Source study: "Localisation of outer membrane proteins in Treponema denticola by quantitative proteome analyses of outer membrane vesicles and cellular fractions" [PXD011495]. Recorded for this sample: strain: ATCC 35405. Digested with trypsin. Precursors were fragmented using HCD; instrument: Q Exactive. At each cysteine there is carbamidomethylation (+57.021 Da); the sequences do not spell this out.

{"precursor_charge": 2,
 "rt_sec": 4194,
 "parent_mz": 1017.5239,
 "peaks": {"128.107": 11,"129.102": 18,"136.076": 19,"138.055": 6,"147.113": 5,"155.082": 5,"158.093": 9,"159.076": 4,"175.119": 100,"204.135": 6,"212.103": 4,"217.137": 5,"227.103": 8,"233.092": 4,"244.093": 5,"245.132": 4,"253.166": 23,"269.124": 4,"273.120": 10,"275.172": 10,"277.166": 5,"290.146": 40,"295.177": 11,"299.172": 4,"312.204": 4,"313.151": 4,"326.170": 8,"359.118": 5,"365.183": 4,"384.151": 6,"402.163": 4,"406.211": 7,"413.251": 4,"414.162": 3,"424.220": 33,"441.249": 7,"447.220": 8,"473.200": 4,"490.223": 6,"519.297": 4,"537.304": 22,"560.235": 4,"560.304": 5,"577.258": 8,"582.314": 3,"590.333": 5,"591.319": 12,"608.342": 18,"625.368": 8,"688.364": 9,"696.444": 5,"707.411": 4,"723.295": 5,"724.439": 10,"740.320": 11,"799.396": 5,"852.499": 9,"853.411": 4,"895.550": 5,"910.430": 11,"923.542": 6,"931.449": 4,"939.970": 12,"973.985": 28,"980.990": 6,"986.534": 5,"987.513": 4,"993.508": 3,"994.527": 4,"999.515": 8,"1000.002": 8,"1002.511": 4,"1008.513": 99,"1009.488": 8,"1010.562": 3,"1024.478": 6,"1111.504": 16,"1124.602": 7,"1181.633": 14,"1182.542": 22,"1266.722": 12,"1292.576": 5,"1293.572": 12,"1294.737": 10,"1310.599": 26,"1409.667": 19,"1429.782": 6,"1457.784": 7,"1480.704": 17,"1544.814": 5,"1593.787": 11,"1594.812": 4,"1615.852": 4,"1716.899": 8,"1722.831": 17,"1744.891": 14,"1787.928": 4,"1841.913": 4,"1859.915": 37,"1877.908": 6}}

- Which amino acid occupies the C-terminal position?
  Arginine, R.

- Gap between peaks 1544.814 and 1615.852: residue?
  Difference 71.038, in line with alanine (A) (residue mass 71.037).

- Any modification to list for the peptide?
  Modified: yes (acetylation on the N-terminus).

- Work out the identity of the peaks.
  175.12 is y1 +R; 290.15 is y2 +D; 490.22 is y4 +AE; 577.26 is y5 +S; 740.32 is y6 +Y; 853.41 is y7 +I; 910.43 is y8 +G; 1024.48 is y9 +N; 1111.50 is y10 +S; 1182.54 is y11 +A; 1310.60 is y12 +Q; 1409.67 is y13 +V; 1480.70 is y14 +A; 1593.79 is y15 +L; 1722.83 is y16 +E; 939.97 is y17²⁺ +R; 312.20 is b2 +[+42.0106]-IR; 441.25 is b3 +E; 625.37 is b5 +LA; 724.44 is b6 +V; 852.50 is b7 +Q; 923.54 is b8 +A; 1010.56 is b9 +S; 1124.60 is b10 +N; 1181.63 is b11 +G; 591.32 is b11²⁺; 1457.78 is b13 +IY; 1544.81 is b14 +S; 1615.85 is b15 +A; 1744.89 is b16 +E; 1859.92 is b17 +D; 158.09 is y1-NH3; 273.12 is y2-NH3; 402.16 is y3-NH3; 473.20 is y4-NH3; 560.24 is y5-NH3; 723.30 is y6-NH3; 1292.58 is y12-H2O; 1293.57 is y12-NH3; 931.45 is y17-NH3²⁺; 295.18 is b2-NH3; 424.22 is b3-NH3; 537.30 is b4-NH3; 608.34 is b5-NH3; 707.41 is b6-NH3; 582.31 is b11-H2O²⁺; 1841.91 is b17-H2O; 128.11 is a1; 413.25 is a3; 696.44 is a6; 1429.78 is a13; 1716.90 is a16; 1008.51 is precursor-H2O²⁺; 159.08 is internal-AS; 299.17 is internal-AVQ; 136.08 is immonium Y

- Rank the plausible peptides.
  {"[+42.0106]-IRELAVQASNGIYSAEDR": "90%"}

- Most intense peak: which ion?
  m/z 175.119, ion y1, the last residue (R), charge 1+.

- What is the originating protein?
  Flagellin (TDE_1477, Q73MN1), residues 90 to 107.